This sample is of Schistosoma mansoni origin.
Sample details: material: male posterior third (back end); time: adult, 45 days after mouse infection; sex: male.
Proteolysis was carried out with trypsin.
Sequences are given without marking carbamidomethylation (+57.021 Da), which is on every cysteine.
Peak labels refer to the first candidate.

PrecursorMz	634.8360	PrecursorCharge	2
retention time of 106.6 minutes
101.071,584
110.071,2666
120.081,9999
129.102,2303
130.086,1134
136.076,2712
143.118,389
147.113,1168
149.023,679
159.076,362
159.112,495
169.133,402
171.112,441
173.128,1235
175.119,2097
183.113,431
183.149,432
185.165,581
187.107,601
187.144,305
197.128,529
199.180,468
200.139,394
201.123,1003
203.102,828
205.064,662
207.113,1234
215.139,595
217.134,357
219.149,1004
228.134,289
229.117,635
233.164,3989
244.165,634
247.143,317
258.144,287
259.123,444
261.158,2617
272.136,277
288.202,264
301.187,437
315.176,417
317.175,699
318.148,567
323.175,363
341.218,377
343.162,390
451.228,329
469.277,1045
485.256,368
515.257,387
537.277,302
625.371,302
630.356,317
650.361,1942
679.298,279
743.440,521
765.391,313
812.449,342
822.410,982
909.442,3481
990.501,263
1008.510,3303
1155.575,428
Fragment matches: 120.081 [immonium F], 159.112 [int VS-28], 175.119 [y1], 187.107 [int VS], 200.139 [int LN-28], 201.123 [int DL-28], 219.149 [int FV-28], 228.134 [int LN], 229.117 [int DL], 233.164 [a2], 247.143 [int FV], 261.158 [b2], 343.162 [int DLN], 537.277 [y4], 650.361 [y5], 765.391 [y6], 822.410 [y7], 909.442 [y8], 990.501 [y9-18], 1008.510 [y9], 1155.575 [y10]
Candidate sequences:
- IFVSGDLNTFR: 99%
Elemental formula: C58H89N15O17
Theoretical neutral mass: 1267.6561 Da
Intensity explained: 54%
Protein match: Eukaryotic translation initiation factor 3 subunit M (A0A5K4F9L7)
Protein positions: 250-260
Measured neutral mass: 1267.657 Da